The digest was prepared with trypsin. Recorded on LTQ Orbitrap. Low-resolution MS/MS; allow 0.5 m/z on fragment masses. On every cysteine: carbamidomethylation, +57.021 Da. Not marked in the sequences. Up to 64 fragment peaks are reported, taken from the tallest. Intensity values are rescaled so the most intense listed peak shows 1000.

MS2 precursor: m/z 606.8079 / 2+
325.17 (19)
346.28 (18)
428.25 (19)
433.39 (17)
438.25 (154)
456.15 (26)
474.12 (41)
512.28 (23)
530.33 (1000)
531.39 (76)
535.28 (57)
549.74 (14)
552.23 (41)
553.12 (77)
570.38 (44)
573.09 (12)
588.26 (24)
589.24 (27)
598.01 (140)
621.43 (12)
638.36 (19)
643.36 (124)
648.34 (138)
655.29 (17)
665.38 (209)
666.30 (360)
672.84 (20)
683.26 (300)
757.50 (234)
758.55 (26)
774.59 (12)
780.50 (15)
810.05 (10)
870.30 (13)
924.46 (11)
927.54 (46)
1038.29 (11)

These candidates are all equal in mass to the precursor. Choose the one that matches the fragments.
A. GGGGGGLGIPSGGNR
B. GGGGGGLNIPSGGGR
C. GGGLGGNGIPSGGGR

B, which is GGGGGGLNIPSGGGR. Matched b and y fragment ions: 9 for A, 14 for B and 10 for C.

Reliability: almost certain
Labelled peaks: y(6) at 530.33 | y(7) at 643.36 | y(8) at 757.50 | y(10) at 927.54 | b(7) at 456.15 | b(8) at 570.38 | b(9) at 683.26 | b(7)-H2O at 438.25 | b(8)-H2O at 552.23 | b(8)-NH3 at 553.12 | b(9)-H2O at 665.38 | b(9)-NH3 at 666.30 | precursor-H2O++ at 598.01 | y(6) isotope at 531.39 | y(8) isotope at 758.55